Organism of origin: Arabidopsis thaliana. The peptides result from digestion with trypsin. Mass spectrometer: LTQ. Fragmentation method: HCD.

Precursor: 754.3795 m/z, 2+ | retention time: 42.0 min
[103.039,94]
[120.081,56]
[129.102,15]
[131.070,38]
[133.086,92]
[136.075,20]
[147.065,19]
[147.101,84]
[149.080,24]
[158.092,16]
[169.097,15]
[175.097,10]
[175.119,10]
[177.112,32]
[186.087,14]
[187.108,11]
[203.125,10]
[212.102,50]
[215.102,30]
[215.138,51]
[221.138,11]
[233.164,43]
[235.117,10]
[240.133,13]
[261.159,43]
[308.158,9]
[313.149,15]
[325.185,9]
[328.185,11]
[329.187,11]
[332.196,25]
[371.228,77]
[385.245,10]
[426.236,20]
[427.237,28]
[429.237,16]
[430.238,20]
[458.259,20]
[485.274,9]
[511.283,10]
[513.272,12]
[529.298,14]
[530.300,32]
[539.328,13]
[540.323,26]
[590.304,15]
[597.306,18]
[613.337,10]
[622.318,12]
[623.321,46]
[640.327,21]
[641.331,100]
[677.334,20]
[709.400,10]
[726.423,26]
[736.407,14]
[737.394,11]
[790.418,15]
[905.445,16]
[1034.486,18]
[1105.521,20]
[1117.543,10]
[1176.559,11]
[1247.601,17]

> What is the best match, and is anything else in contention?
* FLAAAEDLSPNGFR - secure, 99%

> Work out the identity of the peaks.
ion	m/z
imm. F	120.08
y1-NH3	158.09
y1	175.12
a2	233.16
b2	261.16
b3	332.20
y5	590.30
y6	677.33
y7	790.42
y8	905.45
y9	1034.49
y10	1105.52
y11	1176.56
y12	1247.60

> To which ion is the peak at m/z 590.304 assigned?
Assignment for m/z 590.304: y5, i.e. the last 5 residues (PNGFR), charge 1+.